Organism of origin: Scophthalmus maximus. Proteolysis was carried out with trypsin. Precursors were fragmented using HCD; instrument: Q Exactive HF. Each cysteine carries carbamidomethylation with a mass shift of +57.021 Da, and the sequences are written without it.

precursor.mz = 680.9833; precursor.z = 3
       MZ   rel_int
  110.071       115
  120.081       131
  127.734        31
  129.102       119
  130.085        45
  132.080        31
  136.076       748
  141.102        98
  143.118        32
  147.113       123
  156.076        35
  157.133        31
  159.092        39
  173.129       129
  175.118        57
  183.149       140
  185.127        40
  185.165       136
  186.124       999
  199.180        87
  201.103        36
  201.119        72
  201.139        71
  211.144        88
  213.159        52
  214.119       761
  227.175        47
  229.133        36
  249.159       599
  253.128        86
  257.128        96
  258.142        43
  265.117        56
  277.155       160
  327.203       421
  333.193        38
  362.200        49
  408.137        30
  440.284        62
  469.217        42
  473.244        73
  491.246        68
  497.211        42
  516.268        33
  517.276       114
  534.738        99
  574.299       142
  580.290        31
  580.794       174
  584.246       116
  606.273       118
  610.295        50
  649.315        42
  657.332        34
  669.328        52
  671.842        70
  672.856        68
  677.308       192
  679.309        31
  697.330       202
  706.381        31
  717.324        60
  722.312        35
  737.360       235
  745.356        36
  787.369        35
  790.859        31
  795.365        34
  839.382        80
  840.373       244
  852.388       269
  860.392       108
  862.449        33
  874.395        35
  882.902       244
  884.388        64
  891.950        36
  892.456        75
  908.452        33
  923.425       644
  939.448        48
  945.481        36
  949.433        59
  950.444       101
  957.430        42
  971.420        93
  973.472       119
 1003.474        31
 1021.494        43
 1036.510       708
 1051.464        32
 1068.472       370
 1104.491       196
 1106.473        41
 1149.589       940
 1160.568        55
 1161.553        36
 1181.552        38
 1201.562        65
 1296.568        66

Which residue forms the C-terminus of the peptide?
Residue: lysine (K).

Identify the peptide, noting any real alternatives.
YISPFHDIPMYADESQK
Confidence: 0.99

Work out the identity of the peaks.
imm. Y	136.076
a2+	249.159
y9+	1068.472
y7+	840.373
y15++	882.902
y6+	677.308
b2+	277.155
imm. F	120.081
y1+	147.113
b8+	973.472
y1-H2O+	129.102
y5+	606.273
imm. H	110.071
b7+	860.392
y9++	534.738
y8+	971.420
y14++	839.382
y4-H2O+	473.244
y4+	491.246
y11+	1296.568
b10+	1201.562
y12++	717.324
PFHDI internal	610.295
y3+	362.200
y16++	939.448
y1-NH3+	130.085
y2-NH3+	258.142
SPFH internal	469.217
PFHD internal	497.211
y10+	1181.552
b6+	745.356
a8+	945.481
y15-NH3++	874.395
y13++	790.859

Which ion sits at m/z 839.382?
You are looking at y14++ at m/z 839.382, which corresponds to the last 14 residues (PFHDIPMYADESQK), charge 2+.

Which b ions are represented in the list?
b2, b6, b7, b8 and b10.

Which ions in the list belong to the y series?
y1, y3, y4, y5, y6, y7, y8, y9, y10, y11, y12, y13, y14, y15 and y16.